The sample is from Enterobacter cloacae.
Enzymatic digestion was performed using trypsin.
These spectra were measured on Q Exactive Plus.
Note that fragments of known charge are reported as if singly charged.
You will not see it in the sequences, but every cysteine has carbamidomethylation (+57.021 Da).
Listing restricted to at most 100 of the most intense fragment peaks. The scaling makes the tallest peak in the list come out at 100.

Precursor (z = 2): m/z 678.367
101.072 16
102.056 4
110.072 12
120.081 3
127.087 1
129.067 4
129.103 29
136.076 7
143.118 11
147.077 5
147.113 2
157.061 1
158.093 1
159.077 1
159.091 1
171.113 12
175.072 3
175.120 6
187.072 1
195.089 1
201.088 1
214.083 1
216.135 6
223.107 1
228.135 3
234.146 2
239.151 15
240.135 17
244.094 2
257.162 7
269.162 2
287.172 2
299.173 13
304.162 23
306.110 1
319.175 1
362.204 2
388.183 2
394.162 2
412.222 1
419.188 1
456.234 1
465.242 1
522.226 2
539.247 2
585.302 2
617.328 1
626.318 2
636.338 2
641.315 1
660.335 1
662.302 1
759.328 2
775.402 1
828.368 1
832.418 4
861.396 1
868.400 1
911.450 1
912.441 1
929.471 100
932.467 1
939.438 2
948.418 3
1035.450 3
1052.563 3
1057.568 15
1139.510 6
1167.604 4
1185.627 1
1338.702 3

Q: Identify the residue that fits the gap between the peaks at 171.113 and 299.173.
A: gap=128.060; residue=glutamine (Q); residue mass=128.059

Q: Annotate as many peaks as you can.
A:
929.471: y9
304.162: y2
101.072: imm. Q
1057.568: y10
299.173: b3
171.113: b2
143.118: a2
257.162: QK internal
175.120: y1
832.418: y8
102.056: imm. E
228.135: VQ internal
912.441: y9-NH3
412.222: PGSAV internal
159.077: SA internal
456.234: y9-H2O++
419.188: y3
617.328: y5
775.402: y7
465.242: y9++
1185.627: y11
158.093: y1-NH3

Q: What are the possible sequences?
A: AVQKPGSAVVDER
Confidence: very strong

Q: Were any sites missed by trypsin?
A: No site was missed.

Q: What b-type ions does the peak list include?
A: b2 and b3.

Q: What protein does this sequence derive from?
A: Beta-galactosidase (lacZ, A0A7H8UJY5), residues 272 to 284.